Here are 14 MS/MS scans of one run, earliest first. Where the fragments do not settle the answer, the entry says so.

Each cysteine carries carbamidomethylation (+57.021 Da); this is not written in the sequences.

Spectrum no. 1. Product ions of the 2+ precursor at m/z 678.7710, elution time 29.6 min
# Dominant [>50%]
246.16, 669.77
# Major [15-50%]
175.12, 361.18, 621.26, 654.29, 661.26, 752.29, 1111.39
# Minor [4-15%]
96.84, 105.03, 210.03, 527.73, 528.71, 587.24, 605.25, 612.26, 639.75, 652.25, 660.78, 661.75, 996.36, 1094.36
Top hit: unassigned

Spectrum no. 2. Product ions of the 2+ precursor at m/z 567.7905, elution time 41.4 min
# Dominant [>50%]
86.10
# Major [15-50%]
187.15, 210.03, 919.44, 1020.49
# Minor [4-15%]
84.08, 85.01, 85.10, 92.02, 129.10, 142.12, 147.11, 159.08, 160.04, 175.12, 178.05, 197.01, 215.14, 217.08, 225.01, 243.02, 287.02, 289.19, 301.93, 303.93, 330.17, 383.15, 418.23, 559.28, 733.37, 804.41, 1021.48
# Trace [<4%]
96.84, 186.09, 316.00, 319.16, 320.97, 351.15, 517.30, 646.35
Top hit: ITDASEVEAAK as its M+1 isotope, confident, 99%
Labelled peaks: 147.11 y1 +K, 289.19 y3 +AA, 418.23 y4 +E, 517.30 y5 +V, 646.35 y6 +E, 733.37 y7 +S, 804.41 y8 +A, 919.44 y9 +D, 1020.49 y10 +T, 215.14 b2 +IT, 330.17 b3 +D, 129.10 y1-H2O, 187.15 a2, 159.08 int. AS, 217.08 int. TD, 84.08 imm. K-NH3, 86.10 imm. L/I

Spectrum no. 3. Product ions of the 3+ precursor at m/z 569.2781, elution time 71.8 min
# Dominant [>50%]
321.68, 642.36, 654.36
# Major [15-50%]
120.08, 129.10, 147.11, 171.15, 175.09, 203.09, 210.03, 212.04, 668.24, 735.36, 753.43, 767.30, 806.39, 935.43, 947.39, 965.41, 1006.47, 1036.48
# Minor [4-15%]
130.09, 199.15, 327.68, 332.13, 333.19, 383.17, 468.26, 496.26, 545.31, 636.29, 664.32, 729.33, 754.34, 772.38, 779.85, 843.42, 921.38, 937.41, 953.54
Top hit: VVDCGDVPTVPGNNIK plus a sodium ion in place of a proton (+21.982 Da), site not determined, tentative, 40%
Labelled peaks: 147.11 y1 +K, 642.36 y6, 321.68 y6++, 199.15 b2 +VV, 668.24 b6, 767.30 b7 +V, 965.41 b9 +PT, 129.10 y1-H2O, 130.09 y1-NH3, 947.39 b9-H2O, 171.15 a2, 937.41 a9, 383.17 int. PGNN, 496.26 int. PGNNI

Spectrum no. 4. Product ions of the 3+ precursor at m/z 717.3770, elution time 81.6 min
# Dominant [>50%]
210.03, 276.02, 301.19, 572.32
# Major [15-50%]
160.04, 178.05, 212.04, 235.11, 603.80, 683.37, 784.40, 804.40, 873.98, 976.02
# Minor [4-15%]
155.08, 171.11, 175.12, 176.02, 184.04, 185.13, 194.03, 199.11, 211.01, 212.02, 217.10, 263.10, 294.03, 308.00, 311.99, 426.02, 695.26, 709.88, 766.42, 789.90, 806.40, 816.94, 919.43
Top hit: TPGFNTLAVHAGAKPDPATGAR as its M+1 isotope, fairly confident, 90%
Labelled peaks: 175.12 y1 +R, 572.32 y6, 784.40 y8 +PD, 709.88 y15++, 766.42 y16++ +L, 816.94 y17++ +T, 873.98 y18++ +N, 976.02 y20++ +GF, 199.11 b2 +TP, 683.37 b14++, 171.11 a2

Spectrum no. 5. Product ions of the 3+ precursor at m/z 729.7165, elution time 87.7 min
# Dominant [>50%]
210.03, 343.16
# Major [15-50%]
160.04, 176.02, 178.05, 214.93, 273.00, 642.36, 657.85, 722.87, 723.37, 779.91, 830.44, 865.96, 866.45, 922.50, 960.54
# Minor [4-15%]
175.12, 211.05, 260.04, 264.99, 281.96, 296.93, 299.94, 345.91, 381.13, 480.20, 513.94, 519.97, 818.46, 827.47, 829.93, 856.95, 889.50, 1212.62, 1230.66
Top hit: VDQIATLMTQEQGKPIGEAR as its M+2 isotope, fairly confident, 90%
Labelled peaks: 175.12 y1 +R, 642.36 y6, 827.47 y8 +GK, 722.87 y13++, 829.93 y15++ +TL, 343.16 b3 +VDQ, 723.37 parent-NH3+++, 830.44 y15++ isotope

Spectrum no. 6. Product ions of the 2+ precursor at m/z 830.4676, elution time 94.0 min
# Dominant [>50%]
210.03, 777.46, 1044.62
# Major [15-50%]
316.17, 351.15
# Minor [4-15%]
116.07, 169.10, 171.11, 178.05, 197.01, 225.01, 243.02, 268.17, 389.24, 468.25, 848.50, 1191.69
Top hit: VAEPAFPVAPPPPTLR as its M+1 isotope, fairly confident, 90%
Labelled peaks: 777.46 y7, 848.50 y8 +A, 1044.62 y10 +PV, 1191.69 y11 +F, 171.11 b2 +VA, 468.25 b5 +EPA, 169.10 int. PA, 268.17 int. PVA, 316.17 int. PAF

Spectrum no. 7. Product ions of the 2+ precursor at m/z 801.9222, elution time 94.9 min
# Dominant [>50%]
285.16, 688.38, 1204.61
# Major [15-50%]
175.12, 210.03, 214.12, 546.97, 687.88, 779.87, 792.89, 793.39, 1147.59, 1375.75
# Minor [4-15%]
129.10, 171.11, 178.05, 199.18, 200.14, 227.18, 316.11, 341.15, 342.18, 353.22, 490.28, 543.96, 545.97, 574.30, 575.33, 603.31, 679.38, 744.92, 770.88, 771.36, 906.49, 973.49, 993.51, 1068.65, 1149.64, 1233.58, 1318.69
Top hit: VNAIGPGSISTDMLAR as its M+1 isotope, confident, 99%
Labelled peaks: 175.12 y1 +R, 490.28 y4 +MLA, 793.39 y7 +STD, 993.51 y9 +SI, 1147.59 y11 +PG, 574.30 y11++, 1204.61 y12 +G, 214.12 b2 +VN, 285.16 b3 +A

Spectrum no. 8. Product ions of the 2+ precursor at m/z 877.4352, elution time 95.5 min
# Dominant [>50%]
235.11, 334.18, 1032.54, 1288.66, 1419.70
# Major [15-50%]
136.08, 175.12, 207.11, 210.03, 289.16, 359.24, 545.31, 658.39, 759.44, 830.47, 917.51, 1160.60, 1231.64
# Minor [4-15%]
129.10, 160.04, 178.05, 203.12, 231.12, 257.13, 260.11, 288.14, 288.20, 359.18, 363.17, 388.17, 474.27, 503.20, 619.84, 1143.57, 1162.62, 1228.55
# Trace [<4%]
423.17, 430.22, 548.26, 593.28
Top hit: YAVMGAQDSATLADAIR as its M+1 isotope, confident, 99%
Labelled peaks: 175.12 y1 +R, 288.20 y2 +I, 359.24 y3 +A, 474.27 y4 +D, 545.31 y5 +A, 658.39 y6 +L, 759.44 y7 +T, 830.47 y8 +A, 917.51 y9 +S, 1032.54 y10 +D, 1160.60 y11 +Q, 1231.64 y12 +A, 1288.66 y13 +G, 1419.70 y14 +M, 235.11 b2 +YA, 334.18 b3 +V, 593.28 b6 +MGA, 1143.57 y11-NH3, 207.11 a2, 203.12 int. VM-CO, 231.12 int. VM, 257.13 int. GAQ, 260.11 int. MGA, 288.14 int. VMG, 359.18 int. AVMG, 388.17 int. MGAQ, 136.08 imm. Y

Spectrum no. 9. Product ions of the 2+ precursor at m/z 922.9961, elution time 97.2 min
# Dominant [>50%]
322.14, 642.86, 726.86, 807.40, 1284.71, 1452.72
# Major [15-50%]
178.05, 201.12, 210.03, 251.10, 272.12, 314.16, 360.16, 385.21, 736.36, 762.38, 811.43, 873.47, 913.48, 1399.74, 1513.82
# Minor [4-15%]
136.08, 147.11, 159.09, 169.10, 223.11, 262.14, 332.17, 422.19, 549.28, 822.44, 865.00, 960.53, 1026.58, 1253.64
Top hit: VTMLDPNIRPGFIQDK as its M+1 isotope, fairly confident, 90%
Labelled peaks: 147.11 y1 +K, 262.14 y2 +D, 960.53 y8, 1284.71 y11 +PNI, 642.86 y11++, 1399.74 y12 +D, 822.44 y14++ +ML, 201.12 b2 +VT, 332.17 b3 +M, 314.16 b3-H2O, 913.48 parent-H2O++, 360.16 int. MLD

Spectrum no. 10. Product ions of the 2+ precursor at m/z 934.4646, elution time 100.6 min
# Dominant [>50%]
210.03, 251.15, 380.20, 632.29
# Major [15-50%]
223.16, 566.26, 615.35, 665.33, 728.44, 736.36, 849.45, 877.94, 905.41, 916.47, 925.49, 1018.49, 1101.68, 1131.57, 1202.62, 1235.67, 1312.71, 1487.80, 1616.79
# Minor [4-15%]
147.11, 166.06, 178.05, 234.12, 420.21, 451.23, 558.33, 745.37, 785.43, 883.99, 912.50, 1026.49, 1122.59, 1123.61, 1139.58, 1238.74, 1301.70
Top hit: LHEADVAILCLPDDASK as its M+1 isotope, confident, 99%
Labelled peaks: 147.11 y1 +K, 420.21 y4 +DAS, 632.29 y6 +PD, 745.37 y7 +L, 905.41 y8 +C, 1018.49 y9 +L, 1131.57 y10 +I, 1202.62 y11 +A, 1301.70 y12 +V, 1616.79 y15 +EAD, 251.15 b2 +LH, 380.20 b3 +E, 451.23 b4 +A, 566.26 b5 +D, 665.33 b6 +V, 736.36 b7 +A, 849.45 b8 +I, 1235.67 b11 +LCL, 223.16 a2

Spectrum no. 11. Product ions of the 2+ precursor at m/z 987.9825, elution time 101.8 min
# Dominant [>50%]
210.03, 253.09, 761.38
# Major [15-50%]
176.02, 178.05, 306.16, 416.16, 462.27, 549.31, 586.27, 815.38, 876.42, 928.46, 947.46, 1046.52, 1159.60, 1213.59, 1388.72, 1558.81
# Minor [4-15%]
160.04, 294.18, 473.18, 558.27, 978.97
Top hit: DHYGLTQIVADPDSPAFK as its M+1 isotope, confident, 99%
Labelled peaks: 294.18 y2 +FK, 462.27 y4 +PA, 549.31 y5 +S, 761.38 y7 +PD, 876.42 y8 +D, 947.46 y9 +A, 1046.52 y10 +V, 1159.60 y11 +I, 1388.72 y13 +TQ, 1558.81 y15 +GL, 253.09 b2 +DH, 416.16 b3 +Y, 473.18 b4 +G, 586.27 b5 +L, 815.38 b7 +TQ, 928.46 b8 +I, 1213.59 b11 +VAD, 558.27 a5, 978.97 parent-NH3++

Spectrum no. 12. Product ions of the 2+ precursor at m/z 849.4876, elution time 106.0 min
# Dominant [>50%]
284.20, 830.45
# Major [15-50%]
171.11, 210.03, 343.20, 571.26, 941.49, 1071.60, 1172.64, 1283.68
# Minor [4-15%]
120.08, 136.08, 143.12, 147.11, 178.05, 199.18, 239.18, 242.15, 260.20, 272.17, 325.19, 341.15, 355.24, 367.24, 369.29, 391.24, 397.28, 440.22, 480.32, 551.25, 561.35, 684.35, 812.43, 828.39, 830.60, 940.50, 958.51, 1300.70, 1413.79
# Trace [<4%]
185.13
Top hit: AVLLQTLQPGDAVMIK as its M+1 isotope, confident, 99%
Labelled peaks: 147.11 y1 +K, 260.20 y2 +I, 391.24 y3 +M, 561.35 y5 +AV, 830.45 y8 +PGD, 958.51 y9 +Q, 1071.60 y10 +L, 1172.64 y11 +T, 1300.70 y12 +Q, 1413.79 y13 +L, 171.11 b2 +AV, 284.20 b3 +L, 397.28 b4 +L, 812.43 y8-H2O, 940.50 y9-H2O, 941.49 y9-NH3, 1283.68 y12-NH3, 143.12 a2, 369.29 a4, 242.15 int. LQ, 341.15 int. PGDA, 355.24 int. LLQ, 440.22 int. PGDAV, 571.26 int. PGDAVM

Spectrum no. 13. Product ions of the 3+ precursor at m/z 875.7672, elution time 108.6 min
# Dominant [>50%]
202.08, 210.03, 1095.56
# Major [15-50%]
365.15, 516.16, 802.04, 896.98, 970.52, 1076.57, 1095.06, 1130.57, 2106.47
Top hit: SNYASYFANGISATTSGEKLEASKK as its M+1 isotope, tentative, 60%
Labelled peaks: 1076.57 y10, 1095.06 y21++, 1130.57 y22++ +A, 202.08 b2 +SN, 365.15 b3 +Y, 1095.56 y21++ isotope

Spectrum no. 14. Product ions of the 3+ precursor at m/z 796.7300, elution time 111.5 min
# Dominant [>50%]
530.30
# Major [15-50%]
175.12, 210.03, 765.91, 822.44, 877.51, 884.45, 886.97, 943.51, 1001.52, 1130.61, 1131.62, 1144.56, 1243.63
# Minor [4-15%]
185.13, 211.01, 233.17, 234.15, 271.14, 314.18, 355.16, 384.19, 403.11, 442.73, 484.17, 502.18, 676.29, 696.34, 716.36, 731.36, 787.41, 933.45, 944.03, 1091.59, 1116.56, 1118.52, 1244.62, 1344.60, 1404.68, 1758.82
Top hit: VGDDDIEIVYRDLPAADPAQSK as its M+1 isotope, fairly confident, 90%
Labelled peaks: 234.15 y2 +SK, 530.30 y5 +PAQ, 716.36 y7 +AD, 787.41 y8 +A, 884.45 y9 +P, 442.73 y9++, 765.91 y14++, 822.44 y15++ +I, 886.97 y16++ +E, 943.51 y17++ +I, 1144.56 y21++, 502.18 b5, 484.17 b5-H2O, 355.16 int. PAAD, 384.19 int. PAQS, 403.11 int. GDDD

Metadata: Proteins were digested with trypsin. Note that the instrument was Q Exactive.